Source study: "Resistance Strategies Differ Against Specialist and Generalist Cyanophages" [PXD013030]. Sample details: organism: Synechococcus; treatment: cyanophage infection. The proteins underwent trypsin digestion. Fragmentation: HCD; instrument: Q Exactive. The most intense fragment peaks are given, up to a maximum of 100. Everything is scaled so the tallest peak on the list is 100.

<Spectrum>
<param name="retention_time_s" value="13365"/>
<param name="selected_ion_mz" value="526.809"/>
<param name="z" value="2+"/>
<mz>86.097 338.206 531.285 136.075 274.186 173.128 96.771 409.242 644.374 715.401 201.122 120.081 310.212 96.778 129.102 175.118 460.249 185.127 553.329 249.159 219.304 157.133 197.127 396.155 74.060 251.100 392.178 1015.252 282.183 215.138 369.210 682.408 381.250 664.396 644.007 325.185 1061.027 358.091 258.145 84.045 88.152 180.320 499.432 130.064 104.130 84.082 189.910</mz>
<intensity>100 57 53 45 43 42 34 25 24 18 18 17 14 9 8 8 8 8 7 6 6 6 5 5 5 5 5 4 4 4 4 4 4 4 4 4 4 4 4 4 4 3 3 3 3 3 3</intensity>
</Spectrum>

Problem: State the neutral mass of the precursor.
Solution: Neutral mass: 1051.603 Da; formula: (m/z − 1.00728) × 2.

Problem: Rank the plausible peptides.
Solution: (pyro)-QLLALAADVR
Assignment confidence: 0.99

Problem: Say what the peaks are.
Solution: y1 at 175.118 | y2 at 274.186 | y4 at 460.249 | y5 at 531.285 | y6 at 644.374 | y7 at 715.401 | b3 at 338.206 | b4 at 409.242 | b7 at 664.396 | a1 at 84.045 | a2 at 197.127 | a3 at 310.212 | a4 at 381.250 | internal-LA-CO at 157.133 | internal-LA at 185.127 | L/I immonium at 86.097